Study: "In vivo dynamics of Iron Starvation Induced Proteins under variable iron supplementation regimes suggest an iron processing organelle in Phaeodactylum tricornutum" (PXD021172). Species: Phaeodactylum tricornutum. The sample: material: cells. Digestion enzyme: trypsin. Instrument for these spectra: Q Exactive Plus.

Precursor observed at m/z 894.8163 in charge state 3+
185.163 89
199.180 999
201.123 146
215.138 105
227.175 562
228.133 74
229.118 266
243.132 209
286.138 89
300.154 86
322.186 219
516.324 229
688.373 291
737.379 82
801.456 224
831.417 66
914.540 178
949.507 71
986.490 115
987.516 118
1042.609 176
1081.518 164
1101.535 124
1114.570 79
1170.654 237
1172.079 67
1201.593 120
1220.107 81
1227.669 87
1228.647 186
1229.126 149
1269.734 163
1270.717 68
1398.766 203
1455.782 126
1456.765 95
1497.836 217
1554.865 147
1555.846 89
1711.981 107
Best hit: IILDDNTE[Carbamidomethyl]TIVEVQQLLGDNKVR
Chance of being right: 0.50
Other possibilities: IILDD[Carbamidomethyl]NTETIVEVQQLLGDNKVR, 0.15; IILDDNTETIVE[Carbamidomethyl]VQQLLGDNKVR, 0.05
Positional isomers that this scan does not fully resolve.
Measured neutral mass: 2681.427 Da
Assigned peaks under the best match:
516.324	y4+
688.373	y6+
801.456	y7+
914.540	y8+
1042.609	y9+
1170.654	y10+
1269.734	y11+
1398.766	y12+
1497.836	y13+
1711.981	y15+
949.507	y16++
1114.570	y19++
1172.079	y20++
1228.647	y21++
227.175	b2+
1220.107	y21-NH3++
199.180	a2+
201.123	internal LD-CO
215.138	internal TI
228.133	internal VQ
229.118	internal LD
286.138	internal LGD